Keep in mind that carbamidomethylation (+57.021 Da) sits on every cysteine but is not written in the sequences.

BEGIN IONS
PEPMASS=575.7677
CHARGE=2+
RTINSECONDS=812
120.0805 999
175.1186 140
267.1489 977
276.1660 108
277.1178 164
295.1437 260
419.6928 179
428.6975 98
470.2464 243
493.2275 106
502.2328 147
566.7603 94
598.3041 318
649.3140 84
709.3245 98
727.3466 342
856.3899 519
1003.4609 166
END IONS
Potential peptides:
  FFEEQGHTR (prob. 0.99)
PTMs: none
Monoisotopic mass: 1149.5203 Da
Precursor mass error: +0.5 ppm
Matched intensity: 96%
Bonds covered: 7 of 8
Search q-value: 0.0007
Precursor neutral mass: 1149.521 Da
Order not fixed by the main ion series: G6-H7
Annotated peaks:
ion	m/z
immonium F	120.0805
y1	175.1186
a2	267.1489
y2	276.1660
int. FE	277.1178
b2	295.1437
y7-H2O++	419.6928
y7++	428.6975
y4	470.2464
y8-H2O++	493.2275
y8++	502.2328
precursor-H2O++	566.7603
y5	598.3041
y6	727.3466
y7	856.3899
y8	1003.4609

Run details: Enzymatic digestion was performed using trypsin. Instrument = Orbitrap Astral.